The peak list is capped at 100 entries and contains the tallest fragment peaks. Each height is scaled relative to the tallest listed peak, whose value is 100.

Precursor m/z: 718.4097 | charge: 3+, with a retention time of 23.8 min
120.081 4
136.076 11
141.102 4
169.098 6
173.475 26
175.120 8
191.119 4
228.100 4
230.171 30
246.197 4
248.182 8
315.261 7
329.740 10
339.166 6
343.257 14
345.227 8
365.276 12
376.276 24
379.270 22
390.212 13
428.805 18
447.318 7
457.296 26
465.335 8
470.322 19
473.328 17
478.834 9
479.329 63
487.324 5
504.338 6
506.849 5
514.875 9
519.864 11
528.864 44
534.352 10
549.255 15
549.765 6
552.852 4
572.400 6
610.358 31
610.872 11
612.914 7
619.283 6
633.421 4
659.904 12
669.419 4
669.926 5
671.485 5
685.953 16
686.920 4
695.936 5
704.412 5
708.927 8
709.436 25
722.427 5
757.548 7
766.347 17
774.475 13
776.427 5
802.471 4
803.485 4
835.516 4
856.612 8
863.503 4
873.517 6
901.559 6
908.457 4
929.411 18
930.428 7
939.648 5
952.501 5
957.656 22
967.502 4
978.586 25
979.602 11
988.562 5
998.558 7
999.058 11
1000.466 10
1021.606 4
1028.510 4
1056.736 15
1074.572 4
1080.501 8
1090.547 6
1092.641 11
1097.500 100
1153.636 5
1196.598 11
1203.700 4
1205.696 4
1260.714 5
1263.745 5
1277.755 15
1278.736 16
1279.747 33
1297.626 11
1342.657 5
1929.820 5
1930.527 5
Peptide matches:
- (+229.16)-K(+229.16)AVVTVPAYFNDSQR (high, 99%)
Formula: C92[13C]8H159N23[15N]2O27 | Calculated monoisotopic mass: 2152.2046 Da | Mass error: +1.2 ppm | Matched intensity: 46% | Cleavages seen: 11 of 14 | Order not fixed by the main ion series: K1-A2, N11-D12, S13-Q14
Peak annotations:
120.081 → imm F
136.076 → imm Y
141.102 → internal PA-CO
169.098 → internal PA
175.120 → y1
230.171 → cleaved tag
329.740 → b2^2
379.270 → b3^2
390.212 → y3
428.805 → b4^2
470.322 → b5-H2O^2
479.329 → b5^2
519.864 → b6-H2O^2
528.864 → b6^2
549.255 → y9^2
612.914 → b8^2
619.283 → y5
757.548 → b3
766.347 → y6
856.612 → b4
873.517 → b12-H2O^2
929.411 → y7
939.648 → b5-H2O
957.656 → b5
1000.466 → y8
1056.736 → b6
1080.501 → y9-NH3
1097.500 → y9
1196.598 → y10
1297.626 → y11

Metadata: Source organism: Chlamydomonas reinhardtii. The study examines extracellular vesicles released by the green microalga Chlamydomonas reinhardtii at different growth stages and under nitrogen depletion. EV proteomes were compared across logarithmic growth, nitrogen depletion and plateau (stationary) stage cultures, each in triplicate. Recorded for this sample: material: extracellular vesicles from culture medium. Protease used: trypsin. The mass spectrometer used was Orbitrap Fusion, with HCD as the fragmentation method.